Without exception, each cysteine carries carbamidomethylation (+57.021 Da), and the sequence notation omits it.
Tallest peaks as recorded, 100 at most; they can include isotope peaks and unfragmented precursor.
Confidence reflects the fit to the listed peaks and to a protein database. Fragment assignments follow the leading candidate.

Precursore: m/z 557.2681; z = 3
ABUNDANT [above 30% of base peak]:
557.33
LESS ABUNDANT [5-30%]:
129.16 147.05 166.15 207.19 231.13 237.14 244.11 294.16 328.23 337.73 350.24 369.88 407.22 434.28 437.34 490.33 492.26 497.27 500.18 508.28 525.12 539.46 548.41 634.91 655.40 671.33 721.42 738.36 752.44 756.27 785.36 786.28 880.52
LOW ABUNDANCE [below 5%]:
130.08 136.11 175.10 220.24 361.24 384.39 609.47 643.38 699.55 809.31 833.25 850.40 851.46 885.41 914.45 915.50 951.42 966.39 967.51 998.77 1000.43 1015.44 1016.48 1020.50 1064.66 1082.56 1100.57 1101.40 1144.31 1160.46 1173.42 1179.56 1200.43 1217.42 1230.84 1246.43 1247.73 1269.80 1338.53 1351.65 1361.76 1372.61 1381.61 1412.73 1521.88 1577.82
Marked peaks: 129.16 is y1-H2O; 136.11 is imm. Y; 147.05 is y1; 237.14 is b2; 294.16 is y2; 328.23 is b6++; 350.24 is b3; 369.88 is b7-H2O++; 407.22 is y3; 434.28 is b8-H2O++; 437.34 is b4; 500.18 is b9++; 508.28 is b5 or y8++; 655.40 is b6; 671.33 is y5; 738.36 is b7-H2O; 756.27 is b7; 785.36 is y6; 786.28 is y6 13C; 885.41 is b8; 914.45 is y7; 915.50 is y7 13C; 1015.44 is y8; 1016.48 is y8 13C; 1082.56 is b10-H2O; 1100.57 is b10; 1101.40 is b10 13C
Candidate sequences: {"VHLSAM[Oxidation]TENTYLM[Oxidation]K": "secure, 99%"}
PTMs: oxidation on M6 and oxidation on M13; Chemical formula: C71H116N18O24S2; Precursor error: -1.6 ppm; Backbone bonds with an ion: 11 of 13; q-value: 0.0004; Order not fixed by the main ion series: V1-H2, A5-M6

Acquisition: This one is from Danio rerio. The peptides come from proteins digested with trypsin. Tandem mass spectra were obtained on LTQ Orbitrap by means of HCD fragmentation. Fragment masses are of low resolution, good to about 0.5 m/z.